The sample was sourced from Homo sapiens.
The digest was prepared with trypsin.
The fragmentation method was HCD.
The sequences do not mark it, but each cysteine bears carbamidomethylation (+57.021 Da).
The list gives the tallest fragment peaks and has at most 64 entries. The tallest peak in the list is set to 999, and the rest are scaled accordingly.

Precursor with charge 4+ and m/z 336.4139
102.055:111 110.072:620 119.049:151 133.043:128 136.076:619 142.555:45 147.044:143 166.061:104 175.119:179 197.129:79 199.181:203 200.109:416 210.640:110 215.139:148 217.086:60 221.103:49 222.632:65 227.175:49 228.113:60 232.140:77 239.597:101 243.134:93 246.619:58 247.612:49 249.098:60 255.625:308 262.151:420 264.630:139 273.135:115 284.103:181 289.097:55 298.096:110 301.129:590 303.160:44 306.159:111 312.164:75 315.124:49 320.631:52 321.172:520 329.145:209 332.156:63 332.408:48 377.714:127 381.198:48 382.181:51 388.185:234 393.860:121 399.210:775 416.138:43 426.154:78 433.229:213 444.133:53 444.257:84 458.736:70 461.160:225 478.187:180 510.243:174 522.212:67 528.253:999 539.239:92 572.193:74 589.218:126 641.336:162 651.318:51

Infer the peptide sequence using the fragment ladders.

Precursor record: m/z 336.4139 | charge 4+ | neutral mass 1341.626 Da.

With water plus a proton (19.018) as the starting point, the y ladder from the C-terminus reads:
y1 175.119: +156.101 = R
y2 262.151: +87.032 = S
y3 399.210: +137.059 = H
y4 528.253: +129.043 = E
y5 641.336: +113.083 = L/I
Gap from the last y ion to MH+: 701.30 = a gap of unknown composition

b ions, from the N-terminus, starting at a proton (1.007):
b2 301.129: +300.122 = possibly H + Y, or N + W
b3 461.160: +160.031 = C(+57.02)
b4 589.218: +128.058 = Q

Joining the ladders at b 589.218 and y 641.336: 113.09 = L/I

From these steps alone: [gap 300.122]CQLLEHSR. L stands for leucine or isoleucine, which have the same mass.

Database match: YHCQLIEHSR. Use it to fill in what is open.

YH accounts for the 300.122 gap (calc. 300.122).
Calculated mass 1341.625 Da; observed 1341.626 Da.

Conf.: 99%
What each peak is:
  528.253 y4
  399.210 y3
  110.072 imm H
  136.076 imm Y
  301.129 b2
  321.172 y5++
  262.151 y2
  200.109 y3++
  255.625 y4-H2O++
  461.160 b3
  433.229 y7-NH3++
  199.181 internal LI-CO
  175.119 y1
  510.243 y4-H2O
  641.336 y5
  215.139 internal IE-CO
  264.630 y4++
  133.043 imm C(cam)
  377.714 y6++
  589.218 b4
  393.860 y9+++
  273.135 a2
  102.055 imm E
  298.096 internal HC
  243.134 internal IE
  539.239 internal HCQL
  426.154 internal HCQ
  312.164 y5-H2O++
  572.193 b4-NH3
  332.156 precursor-NH3++++
  289.097 internal CQ
  382.181 y3-NH3
  227.175 internal LI
  332.408 precursor-NH3++++ iso1
  381.198 y3-H2O